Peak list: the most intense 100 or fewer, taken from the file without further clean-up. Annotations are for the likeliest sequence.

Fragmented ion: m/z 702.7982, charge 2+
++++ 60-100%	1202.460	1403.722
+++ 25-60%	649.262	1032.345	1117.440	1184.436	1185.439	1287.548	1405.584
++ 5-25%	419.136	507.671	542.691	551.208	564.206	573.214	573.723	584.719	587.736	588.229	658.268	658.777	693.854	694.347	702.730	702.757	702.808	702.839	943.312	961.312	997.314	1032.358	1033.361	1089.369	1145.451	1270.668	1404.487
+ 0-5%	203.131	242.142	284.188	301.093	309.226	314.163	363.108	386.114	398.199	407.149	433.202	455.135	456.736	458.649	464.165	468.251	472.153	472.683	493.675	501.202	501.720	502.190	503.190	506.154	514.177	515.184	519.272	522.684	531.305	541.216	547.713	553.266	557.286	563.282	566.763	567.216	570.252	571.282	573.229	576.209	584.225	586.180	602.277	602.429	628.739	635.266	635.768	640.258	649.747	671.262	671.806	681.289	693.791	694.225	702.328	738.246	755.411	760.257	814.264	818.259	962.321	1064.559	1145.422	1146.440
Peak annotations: y(6) (531.31) | y(8) +HS (755.41) | y(11)++ +C[Carbamidomethyl]C[Carbamidomethyl]Q (602.28) | b(8) (961.31) | b(9) +A (1032.36) | b(10) +L (1145.45) | b(10)++ (573.23) | b(11) +G (1202.46) | b(12)++ +L (658.27) | b(8)-H2O (943.31) | b(8)-H2O++ (472.15) | b(9)-H2O++ (507.67) | b(11)-H2O (1184.44) | b(12)-H2O++ (649.26) | a(10) (1117.44) | parent-H2O++ (693.79) | int C[Carbamidomethyl]C[Carbamidomethyl]QH (586.18) | b(8) 13C (962.32) | b(11)-H2O 13C (1185.44)
Top hit: SNC[Carbamidomethyl]C[Carbamidomethyl]QHSSALGLA
Estimated probability: 95%
Theoretical neutral mass: 1403.5922 Da; Error: -7.4 ppm; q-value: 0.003; Source protein: Colipase (CLPS, P04118); Protein positions: 42-54; Organism: Homo sapiens; Precursor neutral mass: 1403.582 Da; Cleavage: one end was not made by the enzyme; Order taken from the database: S1-N2, C3-Q5, H6-S7

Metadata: The peptides come from proteins digested with trypsin.